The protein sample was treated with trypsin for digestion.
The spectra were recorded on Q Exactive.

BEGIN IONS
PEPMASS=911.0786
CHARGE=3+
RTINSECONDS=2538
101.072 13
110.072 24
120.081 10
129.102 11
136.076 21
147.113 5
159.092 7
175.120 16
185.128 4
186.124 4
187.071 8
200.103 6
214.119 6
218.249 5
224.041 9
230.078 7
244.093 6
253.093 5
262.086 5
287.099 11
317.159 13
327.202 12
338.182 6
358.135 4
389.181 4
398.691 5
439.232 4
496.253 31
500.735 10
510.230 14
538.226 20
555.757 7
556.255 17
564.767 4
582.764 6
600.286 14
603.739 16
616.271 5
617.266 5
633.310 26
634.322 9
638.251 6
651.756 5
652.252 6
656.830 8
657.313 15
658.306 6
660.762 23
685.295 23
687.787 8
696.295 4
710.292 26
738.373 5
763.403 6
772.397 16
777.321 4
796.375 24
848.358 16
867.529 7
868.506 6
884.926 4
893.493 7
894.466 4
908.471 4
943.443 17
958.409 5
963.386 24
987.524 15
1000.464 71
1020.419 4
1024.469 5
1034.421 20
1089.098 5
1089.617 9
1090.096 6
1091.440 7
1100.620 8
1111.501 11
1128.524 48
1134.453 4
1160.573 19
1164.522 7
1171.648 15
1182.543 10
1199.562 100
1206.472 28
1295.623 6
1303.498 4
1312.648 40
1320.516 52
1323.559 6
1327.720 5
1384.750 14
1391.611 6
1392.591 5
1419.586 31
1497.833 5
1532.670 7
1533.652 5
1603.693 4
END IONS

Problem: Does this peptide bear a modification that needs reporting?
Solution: The answer is no.

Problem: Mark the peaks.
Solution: {"101.072": "Imm-Q", "110.072": "Imm-H", "120.081": "Imm-F", "136.076": "Imm-Y", "175.120": "y1", "185.128": "internal IA", "186.124": "internal NV-CO", "187.071": "b2", "200.103": "internal AQ", "214.119": "internal NV", "230.078": "internal DN", "244.093": "internal DAG", "253.093": "internal DH", "287.099": "internal GDN", "317.159": "y5++", "327.202": "internal NVI", "338.182": "y2", "358.135": "internal AGDN", "398.691": "y6++", "439.232": "y3", "496.253": "y4", "500.735": "y8++", "510.230": "a5", "538.226": "b5", "555.757": "y9-H2O++", "556.255": "y9-NH3++", "564.767": "y9++", "600.286": "y10++", "603.739": "b11++", "633.310": "y5", "651.756": "b12-H2O++", "652.252": "b12-NH3++", "656.830": "y11++", "660.762": "b12++", "685.295": "b6", "710.292": "b13++", "796.375": "y6", "848.358": "b7", "884.926": "y16++", "943.443": "y7", "963.386": "b8", "1000.464": "y8", "1034.421": "b9", "1091.440": "b10", "1111.501": "y9-NH3", "1128.524": "y9", "1182.543": "y10-NH3", "1199.562": "y10", "1206.472": "b11", "1295.623": "y11-NH3", "1303.498": "b12-NH3", "1312.648": "y11", "1320.516": "b12", "1419.586": "b13", "1532.670": "b14", "1603.693": "b15"}

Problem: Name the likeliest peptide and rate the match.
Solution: ADVDHFYDAGDNVIAQGFYHGTYR (0.99)

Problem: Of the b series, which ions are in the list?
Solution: b2, b5, b6, b7, b8, b9, b10, b11, b12, b13, b14 and b15.

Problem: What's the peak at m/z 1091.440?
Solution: The peak at m/z 1091.440 is b10: the first 10 residues (ADVDHFYDAG), charge 1+.

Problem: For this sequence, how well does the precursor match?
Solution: theoretical_mz=911.0772; error=+1.5 ppm.

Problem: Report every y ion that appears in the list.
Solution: y1, y2, y3, y4, y5, y6, y7, y8, y9, y10, y11 and y16.